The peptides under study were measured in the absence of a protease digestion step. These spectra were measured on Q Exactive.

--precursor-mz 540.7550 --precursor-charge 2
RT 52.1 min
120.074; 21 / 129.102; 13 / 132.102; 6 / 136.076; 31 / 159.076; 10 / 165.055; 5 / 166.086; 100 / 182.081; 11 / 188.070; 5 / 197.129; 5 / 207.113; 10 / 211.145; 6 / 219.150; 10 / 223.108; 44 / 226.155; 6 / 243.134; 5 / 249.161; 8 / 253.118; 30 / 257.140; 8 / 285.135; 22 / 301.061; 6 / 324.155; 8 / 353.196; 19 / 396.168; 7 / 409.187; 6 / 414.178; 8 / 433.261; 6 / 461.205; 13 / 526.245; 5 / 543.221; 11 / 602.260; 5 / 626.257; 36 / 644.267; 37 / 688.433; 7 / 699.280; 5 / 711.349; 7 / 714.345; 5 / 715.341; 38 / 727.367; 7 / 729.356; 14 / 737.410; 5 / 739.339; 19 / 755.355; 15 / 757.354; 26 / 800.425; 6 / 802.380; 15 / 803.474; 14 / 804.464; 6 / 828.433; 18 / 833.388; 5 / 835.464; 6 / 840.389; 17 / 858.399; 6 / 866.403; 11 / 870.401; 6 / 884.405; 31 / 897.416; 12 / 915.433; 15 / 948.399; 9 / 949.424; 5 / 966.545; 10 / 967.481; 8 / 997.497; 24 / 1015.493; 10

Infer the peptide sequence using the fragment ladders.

Converting the precursor at m/z 540.7550 (2+) to neutral mass gives 1079.495 Da.

Stepping through the y ions from the C-terminus, beginning from water plus a proton (19.018):
y1 166.086: +147.068 = F
y2 223.108: +57.022 = G
y3 324.155: +101.047 = T
Final y -> MH+: 756.35 = unidentified residues

b series (read from the N-terminus; start 1.007, a proton):
b2 285.135: +284.128 = a gap that may be F + H (this step gives no order)
b3 414.178: +129.043 = E
b4 543.221: +129.043 = E
b5 644.267: +101.046 = T
b6 757.354: +113.087 = L/I
b7 858.399: +101.045 = T
Step from the last b ion to MH+ less water: 204.09 = a gap that may be F + G (this step gives no order)

These steps get as far as <gap 284.128>EETLTGF, leaving the gaps open. I and L are not distinguished.

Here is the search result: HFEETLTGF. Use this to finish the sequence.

The gap of 284.128 is HF, calculated 284.127.
The peptide's calculated mass is 1079.492 Da.

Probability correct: 0.99
Fragment matches:
166.086 → y1
223.108 → y2
644.267 → b5
626.257 → b5-H2O
757.354 → b6
285.135 → b2
739.339 → b6-H2O
840.389 → b7-H2O
729.356 → a6
897.416 → b8-H2O
543.221 → b4
159.076 → int TG
324.155 → y3
257.140 → a2
414.178 → b3
396.168 → b3-H2O
858.399 → b7